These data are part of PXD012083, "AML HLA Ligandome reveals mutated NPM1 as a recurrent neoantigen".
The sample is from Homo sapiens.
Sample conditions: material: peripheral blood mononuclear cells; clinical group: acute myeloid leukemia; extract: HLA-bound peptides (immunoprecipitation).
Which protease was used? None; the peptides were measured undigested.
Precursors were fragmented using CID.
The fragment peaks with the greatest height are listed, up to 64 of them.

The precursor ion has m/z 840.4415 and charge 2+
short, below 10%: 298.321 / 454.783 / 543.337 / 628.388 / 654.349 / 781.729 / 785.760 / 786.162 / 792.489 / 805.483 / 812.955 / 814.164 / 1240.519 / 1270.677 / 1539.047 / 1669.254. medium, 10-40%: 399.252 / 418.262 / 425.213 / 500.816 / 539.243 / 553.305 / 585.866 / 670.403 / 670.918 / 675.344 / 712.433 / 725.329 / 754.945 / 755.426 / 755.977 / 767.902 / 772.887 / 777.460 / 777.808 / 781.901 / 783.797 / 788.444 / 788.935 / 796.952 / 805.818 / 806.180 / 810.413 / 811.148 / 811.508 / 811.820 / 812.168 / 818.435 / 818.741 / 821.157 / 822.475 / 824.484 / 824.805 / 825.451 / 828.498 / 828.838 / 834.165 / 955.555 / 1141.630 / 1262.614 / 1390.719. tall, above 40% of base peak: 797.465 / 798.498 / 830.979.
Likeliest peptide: YFVEWIPNNVKTAV
Certainty: high, 90%
Modified residues: none; Molecular formula: C81H118N18O21; Calculated mass: 1678.8719 Da; Measured neutral mass: 1678.868 Da
Identified fragments: y4 (418.26), y9 (955.56), y10 (1141.63), y11 (1270.68), b4 (539.24), b5 (725.33), b10 (1262.61), b11 (1390.72), b13 2+ (781.90), y8-NH3 (825.45), b13-H2O 2+ (772.89)